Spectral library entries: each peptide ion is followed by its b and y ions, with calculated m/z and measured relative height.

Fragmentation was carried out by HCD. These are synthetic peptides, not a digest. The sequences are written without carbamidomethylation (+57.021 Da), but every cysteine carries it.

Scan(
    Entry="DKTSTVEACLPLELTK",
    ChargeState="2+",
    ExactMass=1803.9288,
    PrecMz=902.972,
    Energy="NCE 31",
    msms=[(147.11,30.4,"y1+"),(244.13,41.0,"b2+"),(248.16,22.9,"y2+"),(345.18,28.7,"b3+"),(361.24,18.8,"y3+"),(432.21,11.9,"b4+"),(490.29,16.6,"y4+"),(533.26,7.0,"b5+"),(632.33,6.4,"b6+"),(700.42,100.0,"y6+"),(761.37,11.1,"b7+"),(781.41,4.4,"y14++"),(813.51,19.0,"y7+"),(832.40,4.8,"b8+"),(845.46,6.3,"y15++"),(973.54,19.1,"y8+"),(1044.58,31.8,"y9+"),(1105.52,16.3,"b10+"),(1173.62,50.2,"y10+"),(1272.69,23.9,"y11+"),(1373.73,10.7,"y12+"),(1444.70,7.4,"b13+"),(1460.77,15.3,"y13+"),(1561.81,13.3,"y14+")]
)

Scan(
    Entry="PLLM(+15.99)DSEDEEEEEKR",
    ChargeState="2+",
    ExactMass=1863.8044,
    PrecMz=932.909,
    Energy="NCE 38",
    msms=[(175.12,32.3,"y1+"),(211.14,100.0,"b2+"),(303.21,32.3,"y2+"),(324.23,23.8,"b3+"),(432.26,17.2,"y3+"),(471.26,6.2,"b4+"),(561.30,21.7,"y4+"),(586.29,6.3,"b5+"),(690.34,12.6,"y5+"),(771.30,4.5,"y12++"),(819.38,18.8,"y6+"),(827.84,4.5,"y13++"),(948.43,45.9,"y7+"),(1063.45,33.0,"y8+"),(1192.50,22.9,"y9+"),(1279.53,50.8,"y10+"),(1394.56,45.2,"y11+"),(1541.59,6.0,"y12+")]
)

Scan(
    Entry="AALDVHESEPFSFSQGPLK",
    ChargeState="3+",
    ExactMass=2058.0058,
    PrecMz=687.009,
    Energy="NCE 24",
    msms=[(143.08,21.6,"b2+"),(147.11,11.6,"y1+"),(256.17,12.0,"b3+"),(371.19,8.7,"b4+"),(388.72,8.6,"y7++"),(414.27,18.4,"y4+"),(432.23,9.3,"y8++"),(470.26,6.3,"b5+"),(476.72,11.8,"b9++"),(525.25,59.5,"b10++"),(542.33,11.8,"y5+"),(554.30,96.3,"y10++"),(598.78,8.9,"b11++"),(607.32,5.5,"b6+"),(629.36,54.4,"y6+"),(642.30,11.0,"b12++"),(736.36,6.2,"b7+"),(776.43,43.2,"y7+"),(823.39,6.7,"b8+"),(844.92,8.5,"y15++"),(863.46,100.0,"y8+"),(902.43,9.5,"y16++"),(952.44,90.0,"b9+"),(958.97,36.2,"y17++"),(1010.53,22.9,"y9+"),(1049.49,7.7,"b10+"),(1107.58,18.5,"y10+"),(1196.56,8.6,"b11+")]
)

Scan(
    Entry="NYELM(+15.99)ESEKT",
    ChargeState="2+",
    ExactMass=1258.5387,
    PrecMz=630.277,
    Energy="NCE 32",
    msms=[(120.07,13.8,"y1+"),(248.16,40.9,"y2+"),(278.11,74.5,"b2+"),(377.20,12.0,"y3+"),(407.16,60.5,"b3+"),(427.20,5.8,"y7++"),(464.24,41.7,"y4+"),(520.24,6.4,"b4+"),(573.26,5.1,"y9++"),(593.28,34.7,"y5+"),(740.31,57.4,"y6+"),(853.40,86.3,"y7+"),(982.44,100.0,"y8+"),(1145.50,5.2,"y9+")]
)

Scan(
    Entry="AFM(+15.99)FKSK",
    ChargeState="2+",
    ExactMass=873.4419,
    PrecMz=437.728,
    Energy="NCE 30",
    msms=[(147.11,62.3,"y1+"),(219.11,46.0,"b2+"),(234.14,40.0,"y2+"),(328.68,14.0,"y5++"),(362.24,23.4,"y3+"),(366.15,14.3,"b3+"),(402.21,58.5,"y6++"),(509.31,59.9,"y4+"),(656.34,100.0,"y5+"),(803.41,11.1,"y6+")]
)

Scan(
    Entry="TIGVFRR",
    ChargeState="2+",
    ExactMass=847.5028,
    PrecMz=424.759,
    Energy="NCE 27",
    msms=[(175.12,52.0,"y1+"),(215.14,40.0,"b2+"),(272.16,19.5,"b3+"),(289.18,5.4,"y4++"),(317.69,30.8,"y5++"),(331.22,2.1,"y2+"),(371.23,4.4,"b4+"),(374.23,31.8,"y6++"),(478.29,30.2,"y3+"),(577.36,6.7,"y4+"),(634.38,100.0,"y5+"),(674.40,23.1,"b6+"),(747.46,1.4,"y6+")]
)

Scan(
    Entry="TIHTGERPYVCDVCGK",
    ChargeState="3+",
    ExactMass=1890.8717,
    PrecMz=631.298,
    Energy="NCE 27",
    msms=[(147.11,8.2,"y1+"),(204.13,8.0,"y2+"),(215.14,10.2,"b2+"),(352.20,23.5,"b3+"),(364.16,4.7,"y3+"),(453.25,5.4,"b4+"),(463.23,12.0,"y4+"),(577.80,1.7,"b10++"),(627.29,2.0,"y10++"),(691.81,2.3,"y11++"),(715.33,16.1,"b12++"),(720.32,35.5,"y12++"),(738.29,4.0,"y6+"),(764.86,3.4,"b13++"),(770.85,100.0,"y13++"),(837.36,2.9,"y7+"),(839.38,87.9,"y14++"),(844.88,2.1,"b14++"),(873.39,2.6,"b15++"),(1097.48,3.0,"y9+")]
)